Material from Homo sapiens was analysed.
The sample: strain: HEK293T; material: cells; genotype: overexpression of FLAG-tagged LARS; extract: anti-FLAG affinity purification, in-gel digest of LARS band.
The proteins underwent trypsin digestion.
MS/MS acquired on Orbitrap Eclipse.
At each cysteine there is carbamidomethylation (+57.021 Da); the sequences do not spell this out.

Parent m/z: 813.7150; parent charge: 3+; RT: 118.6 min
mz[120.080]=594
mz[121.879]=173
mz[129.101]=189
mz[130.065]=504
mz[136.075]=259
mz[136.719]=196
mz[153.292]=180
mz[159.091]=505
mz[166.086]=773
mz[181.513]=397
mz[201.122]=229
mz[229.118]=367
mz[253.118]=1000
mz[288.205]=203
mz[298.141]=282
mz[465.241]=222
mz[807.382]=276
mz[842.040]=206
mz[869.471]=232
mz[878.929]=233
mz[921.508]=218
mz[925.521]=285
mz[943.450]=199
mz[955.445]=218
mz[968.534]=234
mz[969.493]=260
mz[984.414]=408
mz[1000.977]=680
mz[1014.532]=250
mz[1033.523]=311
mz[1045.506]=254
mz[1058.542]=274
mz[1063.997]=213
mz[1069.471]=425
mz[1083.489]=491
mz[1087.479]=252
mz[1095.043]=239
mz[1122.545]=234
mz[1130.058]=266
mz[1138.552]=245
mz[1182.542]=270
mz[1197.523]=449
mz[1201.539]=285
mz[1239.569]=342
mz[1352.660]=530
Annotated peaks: y1 +F 166.09 | y2 +S 253.12 | y9 1087.48 | b2 +VE 229.12 | b9 984.41 | b10 +V 1083.49 | b11 +V 1182.54 | b12 +G 1239.57 | b13 +I 1352.66 | b17^2 878.93 | b18^2 +E 943.45 | b19^2 +D 1000.98 | y9-H2O 1069.47 | a2 201.12 | imm. F 120.08 | imm. W 159.09
Candidate: VEMEDAHTAVVGIPHGLEDWSF, near certain
Mods: none; Elemental formula: C109H159N27O35S; Theoretical neutral mass: 2438.1213 Da; Error: +0.8 ppm; Explained intensity: 49%; Protein's organism: Homo sapiens; Specificity: one end was not made by the enzyme; Order not fixed by the main ion series: V1-E2, M3-A9, P14-L17